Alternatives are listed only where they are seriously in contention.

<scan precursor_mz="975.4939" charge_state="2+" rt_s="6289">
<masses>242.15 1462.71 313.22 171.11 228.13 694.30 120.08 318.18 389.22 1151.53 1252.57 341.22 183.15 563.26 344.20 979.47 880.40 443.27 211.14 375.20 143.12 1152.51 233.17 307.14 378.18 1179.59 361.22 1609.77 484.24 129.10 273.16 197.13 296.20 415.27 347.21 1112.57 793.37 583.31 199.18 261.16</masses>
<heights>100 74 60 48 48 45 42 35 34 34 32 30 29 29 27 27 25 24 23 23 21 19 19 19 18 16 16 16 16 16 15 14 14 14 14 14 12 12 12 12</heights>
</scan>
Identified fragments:
120.08  imm. F
129.10  y1-H2O
143.12  a2
171.11  b2
183.15  internal PL-CO
211.14  internal PL
228.13  internal GAV
242.15  b3
307.14  y2
313.22  a4
318.18  internal AVF
341.22  b4
344.20  internal VFP
375.20  internal GAVF
378.18  y3
484.24  internal PLTGD
563.26  y5
583.31  internal PLTGDV
694.30  y6
793.37  y7
880.40  y8
979.47  y9
1151.53  y11
1252.57  y12
1462.71  y14
1609.77  y15
Best match: LGAVFPLTGDVSVMGQAC[+57.0215]K 99%
Theoretical neutral mass: 1948.9751 Da
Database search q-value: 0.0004
Precursor neutral mass: 1948.973 Da

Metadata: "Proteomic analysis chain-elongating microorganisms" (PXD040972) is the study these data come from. Sample conditions: organism: Clostridium kluyveri-dominated enrichment culture; material: cell pellet; medium: mineral medium. The peptides come from proteins digested with trypsin. How were the spectra acquired? On Q Exactive, using HCD.